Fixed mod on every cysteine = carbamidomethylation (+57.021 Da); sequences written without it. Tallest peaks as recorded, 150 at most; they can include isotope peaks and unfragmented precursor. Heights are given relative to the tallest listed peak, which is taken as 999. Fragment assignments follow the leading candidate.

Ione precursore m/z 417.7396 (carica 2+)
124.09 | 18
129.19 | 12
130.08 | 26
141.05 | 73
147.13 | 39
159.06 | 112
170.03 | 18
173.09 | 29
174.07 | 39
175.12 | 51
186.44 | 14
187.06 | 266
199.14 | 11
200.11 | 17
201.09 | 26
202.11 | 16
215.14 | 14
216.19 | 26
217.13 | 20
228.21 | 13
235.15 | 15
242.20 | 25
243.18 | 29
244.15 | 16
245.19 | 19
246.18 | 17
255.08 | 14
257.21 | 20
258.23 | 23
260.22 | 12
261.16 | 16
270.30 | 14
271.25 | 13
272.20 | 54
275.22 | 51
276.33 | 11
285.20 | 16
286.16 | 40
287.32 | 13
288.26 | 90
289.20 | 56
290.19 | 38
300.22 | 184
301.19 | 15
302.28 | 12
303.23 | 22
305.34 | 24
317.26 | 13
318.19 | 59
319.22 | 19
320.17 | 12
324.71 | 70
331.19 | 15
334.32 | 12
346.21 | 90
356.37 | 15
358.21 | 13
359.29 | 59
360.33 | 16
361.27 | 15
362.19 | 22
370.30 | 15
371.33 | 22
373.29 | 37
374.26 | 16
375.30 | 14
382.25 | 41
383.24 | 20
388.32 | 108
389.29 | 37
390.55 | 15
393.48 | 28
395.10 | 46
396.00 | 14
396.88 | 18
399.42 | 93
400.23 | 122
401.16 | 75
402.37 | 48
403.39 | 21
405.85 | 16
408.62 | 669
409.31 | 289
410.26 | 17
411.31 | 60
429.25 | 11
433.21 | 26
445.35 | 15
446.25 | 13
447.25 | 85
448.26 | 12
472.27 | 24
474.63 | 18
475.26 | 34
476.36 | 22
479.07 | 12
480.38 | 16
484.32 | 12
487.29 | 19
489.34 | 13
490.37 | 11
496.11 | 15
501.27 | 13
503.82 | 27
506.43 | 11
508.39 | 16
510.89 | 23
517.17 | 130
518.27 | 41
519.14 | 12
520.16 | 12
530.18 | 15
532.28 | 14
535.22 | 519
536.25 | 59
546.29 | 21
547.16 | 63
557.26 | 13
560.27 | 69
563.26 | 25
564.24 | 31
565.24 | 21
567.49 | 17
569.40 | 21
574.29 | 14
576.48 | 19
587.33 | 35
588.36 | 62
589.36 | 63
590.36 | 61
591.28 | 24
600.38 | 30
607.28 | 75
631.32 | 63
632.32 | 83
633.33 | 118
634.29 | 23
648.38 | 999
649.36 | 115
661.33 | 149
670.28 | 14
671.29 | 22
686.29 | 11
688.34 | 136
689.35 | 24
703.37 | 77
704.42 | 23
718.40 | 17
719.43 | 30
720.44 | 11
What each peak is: 147.13 [y1 +K] | 275.22 [y2 +Q] | 388.32 [y3 +L] | 535.22 [y4 +F] | 648.38 [y5 +L] | 187.06 [b2 +GE] | 300.22 [b3 +L] | 447.25 [b4 +F] | 560.27 [b5 +L] | 688.34 [b6 +Q] | 130.08 [y1-NH3] | 631.32 [y5-NH3] | 671.29 [b6-NH3] | 159.06 [a2] | 272.20 [a3] | 408.62 [prec-H2O(2+)] | 448.26 [b4 13C] | 536.25 [y4 13C] | 649.36 [y5 13C] | 689.35 [b6 13C]
Leading candidate: GELFLQK
Reliability: probable, 90%
Calculated mass: 833.4647 Da | Precursor error: -0.1 ppm | Measured neutral mass: 833.465 Da | Stretches of unproven order: G1-E2

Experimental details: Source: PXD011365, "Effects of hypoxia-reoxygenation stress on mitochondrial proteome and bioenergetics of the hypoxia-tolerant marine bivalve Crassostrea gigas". Species: Magallana gigas. Experimental condition: material: gill mitochondria; extract: phosphoprotein-enriched mitochondrial proteins. Digestion of the proteins employed trypsin. Fragment ions were generated by CID. Fragment masses are of low resolution, good to about 0.5 m/z.